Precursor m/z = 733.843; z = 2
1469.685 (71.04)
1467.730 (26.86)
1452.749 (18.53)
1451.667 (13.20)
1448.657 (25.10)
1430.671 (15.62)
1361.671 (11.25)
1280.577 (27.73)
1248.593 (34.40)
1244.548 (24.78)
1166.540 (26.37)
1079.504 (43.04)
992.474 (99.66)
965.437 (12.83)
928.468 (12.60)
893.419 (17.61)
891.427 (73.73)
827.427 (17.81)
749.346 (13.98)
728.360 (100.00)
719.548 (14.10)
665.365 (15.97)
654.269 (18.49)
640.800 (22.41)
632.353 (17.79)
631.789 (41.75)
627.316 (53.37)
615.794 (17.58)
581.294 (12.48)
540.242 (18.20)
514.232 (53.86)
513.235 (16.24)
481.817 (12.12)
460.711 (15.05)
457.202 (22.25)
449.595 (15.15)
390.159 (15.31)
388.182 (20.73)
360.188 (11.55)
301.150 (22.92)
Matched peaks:
m/z 728.360: y_6+
m/z 992.474: y_8+
m/z 891.427: y_7+
m/z 514.232: y_4+
m/z 627.316: y_5+
m/z 1079.504: y_9+
m/z 631.789: y_11-H2O++
m/z 1280.577: y_11+
m/z 1166.540: y_10+
m/z 301.150: b_3+
m/z 640.800: y_11++
m/z 457.202: b_5-H2O+
m/z 388.182: b_4+
m/z 827.427: y_7-CH4SO+
m/z 390.159: internal NSST
m/z 360.188: a_4+
Ranked matches:
1) SVNSSTYTIYM(ox)GK	0.99
Molecular formula: C63H99N15O23S
Monoisotopic mass: 1465.6759 Da
Bonds covered: 8 of 12
Source protein: Coiled-coil domain-containing protein 25 (Ccdc25, Q78PG9)
Location: 9-21
Specificity: one end was not made by the enzyme
Stretches of unproven order: S1-V2, Y10-K13

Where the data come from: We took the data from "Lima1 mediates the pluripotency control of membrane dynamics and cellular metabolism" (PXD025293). Biological source: Mus musculus. Experimental condition: treatment: proximity-dependent biotinylation of Lima1 interactors; extract: anti-biotin antibody enrichment of biotinylated peptides. enzyme=trypsin. The peptides were measured on timsTOF Pro. Note that fragments of known charge are reported as if singly charged.